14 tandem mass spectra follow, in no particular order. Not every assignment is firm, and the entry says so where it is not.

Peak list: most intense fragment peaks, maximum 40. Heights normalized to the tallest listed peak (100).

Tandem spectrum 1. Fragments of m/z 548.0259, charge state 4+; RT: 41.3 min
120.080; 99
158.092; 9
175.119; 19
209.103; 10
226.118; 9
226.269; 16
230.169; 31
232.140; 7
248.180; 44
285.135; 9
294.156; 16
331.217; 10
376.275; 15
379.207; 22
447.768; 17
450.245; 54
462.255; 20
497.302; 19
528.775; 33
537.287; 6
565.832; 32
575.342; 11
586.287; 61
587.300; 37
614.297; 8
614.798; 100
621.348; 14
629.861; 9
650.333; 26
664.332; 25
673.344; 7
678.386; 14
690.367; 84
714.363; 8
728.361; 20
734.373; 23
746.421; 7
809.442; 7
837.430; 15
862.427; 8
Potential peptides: no reliable match
Measured neutral mass: 2188.074 Da

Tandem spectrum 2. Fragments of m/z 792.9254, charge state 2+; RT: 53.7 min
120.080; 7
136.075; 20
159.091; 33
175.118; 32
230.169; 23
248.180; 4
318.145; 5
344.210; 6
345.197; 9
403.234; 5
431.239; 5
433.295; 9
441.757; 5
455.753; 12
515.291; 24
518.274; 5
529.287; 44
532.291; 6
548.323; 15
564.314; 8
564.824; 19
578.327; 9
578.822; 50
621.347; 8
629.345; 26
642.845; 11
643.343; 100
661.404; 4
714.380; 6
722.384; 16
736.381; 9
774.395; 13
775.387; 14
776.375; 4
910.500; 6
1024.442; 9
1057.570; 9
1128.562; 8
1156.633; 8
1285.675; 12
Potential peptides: no reliable match
Measured neutral mass: 1583.836 Da

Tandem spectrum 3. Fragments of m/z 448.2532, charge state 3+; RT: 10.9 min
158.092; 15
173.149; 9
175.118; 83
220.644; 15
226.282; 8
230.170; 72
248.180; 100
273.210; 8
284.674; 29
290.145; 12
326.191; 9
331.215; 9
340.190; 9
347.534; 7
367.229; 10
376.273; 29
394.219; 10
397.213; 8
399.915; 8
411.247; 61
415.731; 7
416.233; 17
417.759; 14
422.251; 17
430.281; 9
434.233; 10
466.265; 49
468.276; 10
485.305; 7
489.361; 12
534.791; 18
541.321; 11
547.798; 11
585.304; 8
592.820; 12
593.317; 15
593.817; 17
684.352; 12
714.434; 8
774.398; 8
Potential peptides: unassigned
Measured neutral mass: 1341.738 Da

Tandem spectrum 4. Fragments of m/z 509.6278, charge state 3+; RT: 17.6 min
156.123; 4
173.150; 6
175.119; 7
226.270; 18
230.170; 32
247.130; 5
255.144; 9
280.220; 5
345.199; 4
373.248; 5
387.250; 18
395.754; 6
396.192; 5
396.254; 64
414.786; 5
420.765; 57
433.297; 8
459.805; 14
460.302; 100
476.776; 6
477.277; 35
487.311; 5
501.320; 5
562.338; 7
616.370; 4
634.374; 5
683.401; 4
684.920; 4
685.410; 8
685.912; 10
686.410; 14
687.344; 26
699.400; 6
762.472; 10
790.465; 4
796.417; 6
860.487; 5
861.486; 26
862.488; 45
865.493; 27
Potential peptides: no peptide assigned
Measured neutral mass: 1525.862 Da

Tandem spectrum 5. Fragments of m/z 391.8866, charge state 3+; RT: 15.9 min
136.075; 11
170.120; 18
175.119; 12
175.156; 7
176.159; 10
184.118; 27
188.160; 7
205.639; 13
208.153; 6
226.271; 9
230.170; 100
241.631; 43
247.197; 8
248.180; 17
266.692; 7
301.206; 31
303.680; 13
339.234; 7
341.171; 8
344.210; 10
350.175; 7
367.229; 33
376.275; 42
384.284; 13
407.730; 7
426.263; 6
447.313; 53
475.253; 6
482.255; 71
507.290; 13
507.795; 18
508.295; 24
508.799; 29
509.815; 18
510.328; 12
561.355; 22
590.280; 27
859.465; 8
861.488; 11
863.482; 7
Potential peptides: no reliable match
Measured neutral mass: 1172.638 Da

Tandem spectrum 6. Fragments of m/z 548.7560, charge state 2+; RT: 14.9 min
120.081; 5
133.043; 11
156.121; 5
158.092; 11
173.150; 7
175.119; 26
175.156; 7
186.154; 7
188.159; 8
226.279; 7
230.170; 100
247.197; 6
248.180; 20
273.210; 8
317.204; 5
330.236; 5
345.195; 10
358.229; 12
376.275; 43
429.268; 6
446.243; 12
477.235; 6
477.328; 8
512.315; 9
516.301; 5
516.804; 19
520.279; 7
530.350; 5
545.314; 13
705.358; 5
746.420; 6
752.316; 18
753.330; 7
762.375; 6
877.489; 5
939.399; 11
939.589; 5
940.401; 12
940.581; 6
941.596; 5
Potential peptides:
  [+229.1629]-DTVC[+57.0215]GC[+57.0215]R [90%]
Bond coverage: 5 of 6; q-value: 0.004; Protein match: Tumor necrosis factor receptor superfamily member 1A (TNFRSF1A, P19438); Measured neutral mass: 1095.497 Da
Annotated peaks: 175.119 [y1], 752.316 [y6], 345.195 [b1], 446.243 [b2], 545.314 [b3], 762.375 [b5], 158.092 [y1-NH3], 317.204 [a1], 133.043 [immonium C(cam)], 230.170 [intact tag]

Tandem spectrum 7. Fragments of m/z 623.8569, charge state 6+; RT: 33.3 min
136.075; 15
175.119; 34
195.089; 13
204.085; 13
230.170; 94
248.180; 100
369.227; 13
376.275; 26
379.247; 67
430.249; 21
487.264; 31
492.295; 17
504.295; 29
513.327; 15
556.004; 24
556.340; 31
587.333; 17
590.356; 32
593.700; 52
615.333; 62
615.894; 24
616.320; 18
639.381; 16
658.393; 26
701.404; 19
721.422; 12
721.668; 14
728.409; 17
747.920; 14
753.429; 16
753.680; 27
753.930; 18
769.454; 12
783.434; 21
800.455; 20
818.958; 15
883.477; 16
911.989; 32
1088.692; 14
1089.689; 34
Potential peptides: not identified
Measured neutral mass: 3737.098 Da

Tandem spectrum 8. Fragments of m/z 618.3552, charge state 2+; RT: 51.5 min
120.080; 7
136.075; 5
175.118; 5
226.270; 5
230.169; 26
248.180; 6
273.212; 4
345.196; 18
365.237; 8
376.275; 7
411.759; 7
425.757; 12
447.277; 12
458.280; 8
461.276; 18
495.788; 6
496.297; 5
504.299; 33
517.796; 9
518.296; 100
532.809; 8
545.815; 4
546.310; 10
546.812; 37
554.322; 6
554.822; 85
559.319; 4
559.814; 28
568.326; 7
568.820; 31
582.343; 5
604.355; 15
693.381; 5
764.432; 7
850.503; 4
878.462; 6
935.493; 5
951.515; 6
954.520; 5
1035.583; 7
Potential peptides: none found
Measured neutral mass: 1234.696 Da

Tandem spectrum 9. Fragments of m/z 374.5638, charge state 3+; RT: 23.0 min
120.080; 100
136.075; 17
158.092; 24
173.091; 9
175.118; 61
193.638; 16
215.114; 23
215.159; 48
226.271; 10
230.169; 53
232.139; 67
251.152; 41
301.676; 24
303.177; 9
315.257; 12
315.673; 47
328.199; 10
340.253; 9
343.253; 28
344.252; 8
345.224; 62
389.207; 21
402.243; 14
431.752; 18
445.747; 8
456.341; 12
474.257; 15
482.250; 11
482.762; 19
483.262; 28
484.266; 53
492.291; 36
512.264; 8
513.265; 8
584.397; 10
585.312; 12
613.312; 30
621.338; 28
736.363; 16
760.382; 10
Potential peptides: none found
Measured neutral mass: 1120.670 Da

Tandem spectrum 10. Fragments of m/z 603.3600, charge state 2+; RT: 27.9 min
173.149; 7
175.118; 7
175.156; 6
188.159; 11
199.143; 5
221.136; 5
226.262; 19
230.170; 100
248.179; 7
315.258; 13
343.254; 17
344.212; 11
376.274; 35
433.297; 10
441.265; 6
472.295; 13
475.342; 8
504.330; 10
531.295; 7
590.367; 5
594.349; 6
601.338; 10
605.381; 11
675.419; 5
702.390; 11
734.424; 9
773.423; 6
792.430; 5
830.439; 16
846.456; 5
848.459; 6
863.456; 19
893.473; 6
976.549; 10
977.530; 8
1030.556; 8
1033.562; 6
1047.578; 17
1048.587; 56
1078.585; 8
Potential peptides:
  [+229.1629]-LEETAGK[+229.1629] [90%]
Bond coverage: 6 of 6; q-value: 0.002; Protein match: Zinc finger protein 687 (ZNF687, Q8N1G0); Measured neutral mass: 1204.705 Da
Annotated peaks: 376.274 [y1], 433.297 [y2], 504.330 [y3], 605.381 [y4], 734.424 [y5], 863.456 [y6], 343.254 [b1], 472.295 [b2], 601.338 [b3], 702.390 [b4], 773.423 [b5], 830.439 [b6], 315.258 [a1], 594.349 [parent-H2O 2+], 230.170 [intact tag]

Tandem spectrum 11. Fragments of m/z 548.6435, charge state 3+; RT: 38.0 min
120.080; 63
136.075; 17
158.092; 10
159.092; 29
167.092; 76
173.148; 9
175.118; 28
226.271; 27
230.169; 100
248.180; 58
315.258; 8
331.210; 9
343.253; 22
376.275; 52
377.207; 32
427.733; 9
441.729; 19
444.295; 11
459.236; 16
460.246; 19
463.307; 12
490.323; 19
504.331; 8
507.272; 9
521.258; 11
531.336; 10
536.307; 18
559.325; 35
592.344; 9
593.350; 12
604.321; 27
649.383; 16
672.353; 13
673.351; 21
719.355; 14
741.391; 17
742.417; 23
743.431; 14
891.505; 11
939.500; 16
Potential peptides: no reliable match
Measured neutral mass: 1642.909 Da

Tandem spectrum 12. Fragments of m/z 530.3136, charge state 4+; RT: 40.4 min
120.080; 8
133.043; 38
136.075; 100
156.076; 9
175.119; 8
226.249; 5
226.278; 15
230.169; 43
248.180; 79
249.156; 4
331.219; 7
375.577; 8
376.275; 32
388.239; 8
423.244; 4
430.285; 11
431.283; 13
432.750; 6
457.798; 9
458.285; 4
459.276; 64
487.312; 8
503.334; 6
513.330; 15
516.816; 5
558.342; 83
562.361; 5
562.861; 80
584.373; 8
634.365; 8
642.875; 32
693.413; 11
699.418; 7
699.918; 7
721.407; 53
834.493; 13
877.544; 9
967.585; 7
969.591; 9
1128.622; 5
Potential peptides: no confident match
Measured neutral mass: 2117.225 Da

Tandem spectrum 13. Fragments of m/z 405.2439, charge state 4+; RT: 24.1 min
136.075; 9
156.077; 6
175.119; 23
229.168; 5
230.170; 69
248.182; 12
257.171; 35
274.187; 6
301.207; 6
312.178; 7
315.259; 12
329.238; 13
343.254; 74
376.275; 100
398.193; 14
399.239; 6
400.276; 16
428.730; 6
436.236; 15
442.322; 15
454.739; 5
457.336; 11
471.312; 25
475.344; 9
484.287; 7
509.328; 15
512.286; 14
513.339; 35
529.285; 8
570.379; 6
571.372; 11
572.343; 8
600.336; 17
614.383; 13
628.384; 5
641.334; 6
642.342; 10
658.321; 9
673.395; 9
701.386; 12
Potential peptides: no confident match
Measured neutral mass: 1616.946 Da

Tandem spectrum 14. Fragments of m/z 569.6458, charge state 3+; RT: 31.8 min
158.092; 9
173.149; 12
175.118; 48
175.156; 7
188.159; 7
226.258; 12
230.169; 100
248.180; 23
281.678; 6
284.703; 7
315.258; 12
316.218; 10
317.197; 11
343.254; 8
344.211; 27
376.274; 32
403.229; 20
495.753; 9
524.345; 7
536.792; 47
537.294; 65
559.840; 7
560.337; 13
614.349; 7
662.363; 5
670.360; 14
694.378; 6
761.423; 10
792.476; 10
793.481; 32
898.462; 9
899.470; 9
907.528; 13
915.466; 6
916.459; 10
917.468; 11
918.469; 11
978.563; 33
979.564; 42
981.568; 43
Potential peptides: unidentified
Measured neutral mass: 1705.916 Da

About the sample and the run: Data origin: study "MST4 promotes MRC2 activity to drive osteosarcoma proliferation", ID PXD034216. The sample was obtained from Homo sapiens. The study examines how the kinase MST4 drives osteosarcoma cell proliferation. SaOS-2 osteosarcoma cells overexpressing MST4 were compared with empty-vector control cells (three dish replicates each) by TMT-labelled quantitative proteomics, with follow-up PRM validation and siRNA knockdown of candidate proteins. Conditions of this sample: strain: SaOS-2; material: osteosarcoma cells; tmt mix: MST4 overexpression and empty vector control, three replicates each. Protease for the digest: trypsin. Peptides were fragmented with HCD and the spectra were recorded on Orbitrap Fusion.